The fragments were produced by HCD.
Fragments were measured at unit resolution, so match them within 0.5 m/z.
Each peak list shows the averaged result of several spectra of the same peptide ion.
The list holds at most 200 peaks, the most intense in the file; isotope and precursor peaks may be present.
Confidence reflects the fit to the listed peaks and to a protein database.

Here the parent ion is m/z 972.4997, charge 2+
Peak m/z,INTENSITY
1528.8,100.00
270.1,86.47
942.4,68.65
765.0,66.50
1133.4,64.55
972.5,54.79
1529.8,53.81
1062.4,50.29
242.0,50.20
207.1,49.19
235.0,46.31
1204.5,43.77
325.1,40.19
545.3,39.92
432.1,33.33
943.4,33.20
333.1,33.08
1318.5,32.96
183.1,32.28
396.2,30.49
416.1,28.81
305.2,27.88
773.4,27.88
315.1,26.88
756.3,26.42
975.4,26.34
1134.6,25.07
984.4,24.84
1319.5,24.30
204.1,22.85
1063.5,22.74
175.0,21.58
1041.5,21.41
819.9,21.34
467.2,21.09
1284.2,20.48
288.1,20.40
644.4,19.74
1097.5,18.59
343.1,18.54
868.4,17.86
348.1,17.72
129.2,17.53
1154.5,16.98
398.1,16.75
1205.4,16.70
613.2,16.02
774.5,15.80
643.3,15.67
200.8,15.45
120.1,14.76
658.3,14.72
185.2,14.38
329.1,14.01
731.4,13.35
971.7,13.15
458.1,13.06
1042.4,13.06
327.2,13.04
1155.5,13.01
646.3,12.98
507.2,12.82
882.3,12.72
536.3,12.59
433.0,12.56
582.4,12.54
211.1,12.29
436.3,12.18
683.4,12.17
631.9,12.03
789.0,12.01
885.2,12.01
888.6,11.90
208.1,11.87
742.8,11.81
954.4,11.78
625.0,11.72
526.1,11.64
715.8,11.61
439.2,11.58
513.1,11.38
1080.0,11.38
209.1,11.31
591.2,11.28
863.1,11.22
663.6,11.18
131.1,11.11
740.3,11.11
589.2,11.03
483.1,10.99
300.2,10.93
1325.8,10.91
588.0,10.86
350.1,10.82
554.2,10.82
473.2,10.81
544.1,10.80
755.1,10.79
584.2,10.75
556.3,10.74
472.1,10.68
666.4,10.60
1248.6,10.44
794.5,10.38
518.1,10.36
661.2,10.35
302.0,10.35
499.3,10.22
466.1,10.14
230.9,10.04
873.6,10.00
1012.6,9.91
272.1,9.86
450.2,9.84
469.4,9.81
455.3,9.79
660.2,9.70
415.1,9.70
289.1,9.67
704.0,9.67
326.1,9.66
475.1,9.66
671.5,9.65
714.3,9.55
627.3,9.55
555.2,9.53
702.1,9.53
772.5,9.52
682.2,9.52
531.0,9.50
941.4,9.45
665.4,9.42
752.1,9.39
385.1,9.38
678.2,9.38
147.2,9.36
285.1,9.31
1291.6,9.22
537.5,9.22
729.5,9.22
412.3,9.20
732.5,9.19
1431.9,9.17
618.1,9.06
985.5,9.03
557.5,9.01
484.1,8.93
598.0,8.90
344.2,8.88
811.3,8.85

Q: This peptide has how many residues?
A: A total of 19 residues.

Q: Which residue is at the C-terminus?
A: Lysine, written K.

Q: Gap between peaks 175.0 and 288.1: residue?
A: gap=113.1; residue=leucine or isoleucine (L/I); residue mass=113.1

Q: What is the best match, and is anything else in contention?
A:
* SSLQPLNAASSDEVLVEGK, 99%

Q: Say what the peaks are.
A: b2 at 175.0, y2 at 204.1, b3-18 at 270.1, b3 at 288.1, y3-18 at 315.1, y3 at 333.1, b4-18 at 398.1, b4 at 416.1, y4 at 432.1, y4 iso1 at 433.0, b5 at 513.1, y5 at 545.3, y6-17 at 627.3, y6 at 644.4, b7 at 740.3, y15^2 at 765.0, y7 at 773.4, y7 iso1 at 774.5, b8 at 811.3, y9 at 975.4, y10 at 1062.4, y10 iso1 at 1063.5, y11 at 1133.4, y11 iso1 at 1134.6, b12-17 at 1154.5, b12-17 iso1 at 1155.5, y12 at 1204.5, y12 iso1 at 1205.4, y13 at 1318.5, y13 iso1 at 1319.5, y15 at 1528.8, y15 iso1 at 1529.8

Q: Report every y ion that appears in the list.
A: y2, y3, y4, y5, y6, y7, y9, y10, y11, y12, y13 and y15.

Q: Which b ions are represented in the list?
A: b2, b3, b4, b5, b7 and b8.